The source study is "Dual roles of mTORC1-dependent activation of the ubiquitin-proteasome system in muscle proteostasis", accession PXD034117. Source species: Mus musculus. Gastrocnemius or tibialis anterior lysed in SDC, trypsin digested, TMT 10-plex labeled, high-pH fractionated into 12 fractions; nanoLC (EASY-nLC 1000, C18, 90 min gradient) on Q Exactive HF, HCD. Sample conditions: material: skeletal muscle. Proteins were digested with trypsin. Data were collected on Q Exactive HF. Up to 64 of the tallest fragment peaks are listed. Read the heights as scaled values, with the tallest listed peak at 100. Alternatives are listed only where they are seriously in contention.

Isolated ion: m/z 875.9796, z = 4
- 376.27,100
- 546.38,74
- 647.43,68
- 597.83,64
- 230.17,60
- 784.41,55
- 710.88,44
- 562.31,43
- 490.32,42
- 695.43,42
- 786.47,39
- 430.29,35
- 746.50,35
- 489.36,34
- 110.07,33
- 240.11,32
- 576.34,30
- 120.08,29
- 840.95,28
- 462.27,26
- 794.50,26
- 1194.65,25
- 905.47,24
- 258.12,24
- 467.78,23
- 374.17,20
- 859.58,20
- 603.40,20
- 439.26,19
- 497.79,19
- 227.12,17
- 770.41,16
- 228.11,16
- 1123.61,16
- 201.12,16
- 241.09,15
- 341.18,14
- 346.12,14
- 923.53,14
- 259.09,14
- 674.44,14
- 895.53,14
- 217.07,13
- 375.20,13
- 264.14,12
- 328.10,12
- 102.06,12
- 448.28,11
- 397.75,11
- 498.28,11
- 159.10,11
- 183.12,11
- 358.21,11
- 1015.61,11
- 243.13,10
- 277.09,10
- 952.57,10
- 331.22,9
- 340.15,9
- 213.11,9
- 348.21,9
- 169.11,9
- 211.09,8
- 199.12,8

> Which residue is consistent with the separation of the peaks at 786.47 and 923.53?
Measured gap 137.06 versus residue mass 137.06: a match to histidine (H).

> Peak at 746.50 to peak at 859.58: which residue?
Gap: 113.08 | Match: leucine or isoleucine (L/I) | Residue mass: 113.08

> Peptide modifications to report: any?
Yes. Modification(s): a TMT 6/10/11-plex tag on the N-terminus, oxidation on M15 and a TMT 6/10/11-plex tag on K27.

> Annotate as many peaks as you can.
ion	m/z
y1	376.27
y2	489.36
y3	546.38
y4	647.43
y5	746.50
y6	859.58
b3	576.34
b5	786.47
b6	923.53
b6^2	462.27
b7^2	497.79
b8	1123.61
b8^2	562.31
b9	1194.65
b9^2	597.83
b11^2	710.88
b12^2	784.41
b13^2	840.95
b14^2	905.47
a6	895.53
int. PEF	374.17
imm(E)	102.06
imm(H)	110.07
imm(F)	120.08

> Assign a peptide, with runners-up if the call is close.
(tmt)-QFAPIHAEAPEFIEM(ox)SVEQEILVTGIK(tmt), confident, 99%

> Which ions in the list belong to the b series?
b3, b5, b6, b7, b8, b9, b11, b12, b13 and b14.

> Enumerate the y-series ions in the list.
y1, y2, y3, y4, y5 and y6.

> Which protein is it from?
ATP synthase F(1) complex catalytic subunit beta, mitochondrial (Atp5f1b, P56480), residues 162 to 188.